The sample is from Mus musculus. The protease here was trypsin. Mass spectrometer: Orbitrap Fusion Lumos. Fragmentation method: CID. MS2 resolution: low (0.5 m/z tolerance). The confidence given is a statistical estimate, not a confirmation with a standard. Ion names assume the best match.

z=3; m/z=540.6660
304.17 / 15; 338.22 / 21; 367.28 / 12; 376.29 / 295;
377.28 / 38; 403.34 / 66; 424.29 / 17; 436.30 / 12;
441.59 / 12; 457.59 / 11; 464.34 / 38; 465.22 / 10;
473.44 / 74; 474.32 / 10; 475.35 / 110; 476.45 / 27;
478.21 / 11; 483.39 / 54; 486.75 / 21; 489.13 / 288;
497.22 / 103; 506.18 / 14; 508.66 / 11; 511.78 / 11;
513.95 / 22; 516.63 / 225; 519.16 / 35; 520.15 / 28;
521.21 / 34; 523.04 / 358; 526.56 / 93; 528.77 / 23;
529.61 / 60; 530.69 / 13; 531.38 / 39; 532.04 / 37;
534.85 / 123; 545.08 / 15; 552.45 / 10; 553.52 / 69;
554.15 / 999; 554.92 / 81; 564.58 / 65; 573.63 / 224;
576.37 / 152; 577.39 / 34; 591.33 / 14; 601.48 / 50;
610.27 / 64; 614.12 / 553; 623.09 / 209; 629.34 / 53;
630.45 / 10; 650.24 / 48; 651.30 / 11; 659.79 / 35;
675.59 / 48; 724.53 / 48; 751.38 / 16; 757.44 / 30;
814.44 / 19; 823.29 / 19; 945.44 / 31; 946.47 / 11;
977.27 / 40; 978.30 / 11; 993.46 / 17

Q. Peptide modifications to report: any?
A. Yes, modified as follows: a TMT 6/10/11-plex tag on the N-terminus and a TMT 6/10/11-plex tag on K11.

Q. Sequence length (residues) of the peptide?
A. The peptide has 11 residues.

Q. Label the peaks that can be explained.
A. y1 +K[TMT6plex] 376.29; y2 +V 475.35; y3 +T 576.37; y4 +V 675.59; b7 945.44; b7^2 473.44; b8^2 +V 523.04; b9^2 +T 573.63; b10^2 +V 623.09; b10-18^2 614.12; precursor-18^3 534.85; y1 iso1 377.28; y2 iso1 476.45; y3 iso1 577.39; b7 iso1 946.47

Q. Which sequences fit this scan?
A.
- [TMT6plex]-LIAEGTMVTVK[TMT6plex], 0.95

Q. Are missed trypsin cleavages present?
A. Count: 0.

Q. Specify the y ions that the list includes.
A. y1, y2, y3 and y4.

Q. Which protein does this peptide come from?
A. 3'-5' exoribonuclease HELZ2 (Helz2, E9QAM5), residues 1231 to 1241 (other genes whose proteins hold it: 1).

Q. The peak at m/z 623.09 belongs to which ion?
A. Assignment for m/z 623.09: b10^2, i.e. the first 10 residues (LIAEGTMVTV), charge 2+.